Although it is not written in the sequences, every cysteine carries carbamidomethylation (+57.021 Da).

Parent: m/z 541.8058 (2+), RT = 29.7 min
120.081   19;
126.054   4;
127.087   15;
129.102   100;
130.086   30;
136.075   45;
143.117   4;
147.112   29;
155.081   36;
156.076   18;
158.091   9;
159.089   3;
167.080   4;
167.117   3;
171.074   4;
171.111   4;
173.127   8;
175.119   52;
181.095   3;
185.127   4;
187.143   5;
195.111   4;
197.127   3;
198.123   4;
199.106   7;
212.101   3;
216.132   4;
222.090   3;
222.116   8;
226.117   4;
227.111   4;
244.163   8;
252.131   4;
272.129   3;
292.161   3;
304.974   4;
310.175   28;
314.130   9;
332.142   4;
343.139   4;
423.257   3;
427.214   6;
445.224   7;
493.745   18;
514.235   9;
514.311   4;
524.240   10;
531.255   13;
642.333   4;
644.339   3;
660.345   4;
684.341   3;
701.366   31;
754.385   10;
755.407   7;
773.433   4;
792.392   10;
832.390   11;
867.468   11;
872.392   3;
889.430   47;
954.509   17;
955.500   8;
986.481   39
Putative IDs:
1. KSLTETIYK	99%
Molecular formula: C49H83N11O16
Precursor mass error: -4.5 ppm
Intensity explained: 41%
From protein: 7SK snRNA methylphosphate capping enzyme (Mepce, Q8K3A9)
Residues: 604-612
Species: Mus musculus
Observed mass: 1081.597 Da
Assignments: 129.102 = y1-18 | 136.075 = Imm-Y | 130.086 = y1-17 | 147.112 = y1 | 310.175 = y2 | 954.509 = y8 | 867.468 = y7 | 754.385 = y6 | 314.130 = internal TET-18 | 445.224 = internal LTET | 199.106 = b2-17 | 332.142 = internal TET | 773.433 = b7 | 198.123 = b2-18 | 642.333 = b6-18 | 660.345 = b6 | 216.132 = b2 | 292.161 = y2-18 | 423.257 = y3

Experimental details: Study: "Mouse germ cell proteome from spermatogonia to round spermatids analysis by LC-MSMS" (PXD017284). The specimen is from Mus musculus. Sample conditions: material: male germ cells; fraction: fraction 3. Enzymatic digestion was performed using trypsin. Measured on Q Exactive HF (HCD).